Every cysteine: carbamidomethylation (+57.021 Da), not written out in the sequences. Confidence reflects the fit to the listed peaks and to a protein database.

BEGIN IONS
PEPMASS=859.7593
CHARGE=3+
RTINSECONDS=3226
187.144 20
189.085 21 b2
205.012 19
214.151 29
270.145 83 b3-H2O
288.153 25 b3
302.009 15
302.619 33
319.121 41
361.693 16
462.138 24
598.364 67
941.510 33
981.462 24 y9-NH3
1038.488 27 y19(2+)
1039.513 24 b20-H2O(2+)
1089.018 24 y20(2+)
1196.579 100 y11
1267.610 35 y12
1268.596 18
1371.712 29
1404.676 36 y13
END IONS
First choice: STVLTLQSDDIHAPTTAESQFSTK
Estimated probability: 0.90
Molecular formula: C110H177N29O42 | Precursor mass error: -1.8 ppm | Intensity explained: 54% | Bonds covered: 7 of 23 | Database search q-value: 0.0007 | Neutral mass: 2576.256 Da | Residues whose order the peaks leave open: S1-T2, L6-I11, P14-K24

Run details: The sample was taken from Aspergillus brasiliensis CBS 101740. Sample details: strain: CBS 101740; material: conidia; treatment: untreated control; dose: 0 J/cm2. Digest: trypsin. For these measurements the instrument was Q Exactive HF.